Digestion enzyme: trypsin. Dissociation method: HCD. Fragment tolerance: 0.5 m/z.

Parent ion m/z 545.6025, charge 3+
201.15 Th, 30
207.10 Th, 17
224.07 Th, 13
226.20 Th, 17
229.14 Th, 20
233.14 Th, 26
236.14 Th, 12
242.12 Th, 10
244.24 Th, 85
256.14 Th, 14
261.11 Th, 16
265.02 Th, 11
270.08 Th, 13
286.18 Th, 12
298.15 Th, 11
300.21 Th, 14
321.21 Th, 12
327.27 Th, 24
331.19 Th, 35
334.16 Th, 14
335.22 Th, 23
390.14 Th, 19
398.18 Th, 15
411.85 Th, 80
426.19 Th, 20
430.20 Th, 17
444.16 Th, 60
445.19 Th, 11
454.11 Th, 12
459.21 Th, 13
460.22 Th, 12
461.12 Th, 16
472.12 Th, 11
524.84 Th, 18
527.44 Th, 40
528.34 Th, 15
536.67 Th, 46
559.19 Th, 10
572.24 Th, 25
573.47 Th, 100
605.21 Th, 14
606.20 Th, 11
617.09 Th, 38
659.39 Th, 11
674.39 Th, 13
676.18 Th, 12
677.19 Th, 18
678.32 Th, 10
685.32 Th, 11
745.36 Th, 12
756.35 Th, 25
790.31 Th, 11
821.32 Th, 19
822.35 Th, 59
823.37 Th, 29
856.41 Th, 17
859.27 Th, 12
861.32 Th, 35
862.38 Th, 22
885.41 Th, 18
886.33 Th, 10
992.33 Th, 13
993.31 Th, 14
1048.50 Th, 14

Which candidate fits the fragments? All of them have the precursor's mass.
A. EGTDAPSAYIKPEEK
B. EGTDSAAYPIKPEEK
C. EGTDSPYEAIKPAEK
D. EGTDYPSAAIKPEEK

Answer: C (EGTDSPYEAIKPAEK).

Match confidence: secure, 99%
Peak annotations: {"444.16": "y(4)", "572.24": "y(5)", "685.32": "y(6)", "756.35": "y(7)", "885.41": "y(8)", "1048.50": "y(9)", "524.84": "y(9)++", "573.47": "y(10)++", "617.09": "y(11)++", "411.85": "y(11)+++", "674.39": "y(12)++", "426.19": "y(4)-H2O", "270.08": "b(3)-H2O", "472.12": "b(5)-H2O", "445.19": "y(4) isotope", "886.33": "y(8) isotope"}